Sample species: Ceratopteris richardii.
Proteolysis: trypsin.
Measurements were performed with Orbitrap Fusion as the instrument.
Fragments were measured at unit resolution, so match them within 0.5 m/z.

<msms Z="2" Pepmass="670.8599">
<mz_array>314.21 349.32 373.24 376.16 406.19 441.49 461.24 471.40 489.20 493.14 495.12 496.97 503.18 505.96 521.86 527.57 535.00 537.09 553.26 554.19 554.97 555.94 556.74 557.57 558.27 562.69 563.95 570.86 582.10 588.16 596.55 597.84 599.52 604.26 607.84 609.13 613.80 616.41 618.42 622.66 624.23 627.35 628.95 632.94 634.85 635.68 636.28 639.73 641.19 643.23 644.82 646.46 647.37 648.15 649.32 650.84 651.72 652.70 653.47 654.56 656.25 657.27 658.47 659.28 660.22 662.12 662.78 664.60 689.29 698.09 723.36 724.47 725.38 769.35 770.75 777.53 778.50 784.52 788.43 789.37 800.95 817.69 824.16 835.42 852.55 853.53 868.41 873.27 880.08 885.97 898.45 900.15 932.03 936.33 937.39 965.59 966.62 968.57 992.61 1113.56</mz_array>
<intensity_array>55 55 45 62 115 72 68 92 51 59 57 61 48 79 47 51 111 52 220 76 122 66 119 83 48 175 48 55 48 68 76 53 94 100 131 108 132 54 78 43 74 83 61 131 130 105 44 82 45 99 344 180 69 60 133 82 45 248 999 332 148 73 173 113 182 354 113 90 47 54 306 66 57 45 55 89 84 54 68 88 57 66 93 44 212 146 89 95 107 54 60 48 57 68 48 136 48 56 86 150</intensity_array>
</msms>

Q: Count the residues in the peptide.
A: The peptide has 12 residues.

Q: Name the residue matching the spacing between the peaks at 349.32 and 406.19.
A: Observed difference: 56.87. Matching residue: glycine (G). Residue mass: 57.02.

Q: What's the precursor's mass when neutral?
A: The calculation (m/z − 1.00728) × 2 returns 1339.705 Da.

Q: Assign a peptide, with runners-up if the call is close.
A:
#1 IDFLEAVFGTTK: 0.99

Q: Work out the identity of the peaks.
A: 349.32 -> y3; 376.16 -> b3; 406.19 -> y4; 461.24 -> a4; 471.40 -> b4-18; 489.20 -> b4; 553.26 -> y5; 554.19 -> y5 M+1; 618.42 -> b5; 662.12 -> precursor-18^2; 689.29 -> b6; 723.36 -> y7; 724.47 -> y7 M+1; 788.43 -> b7; 835.42 -> y8-17; 852.55 -> y8; 853.53 -> y8 M+1; 965.59 -> y9; 966.62 -> y9 M+1; 992.61 -> b9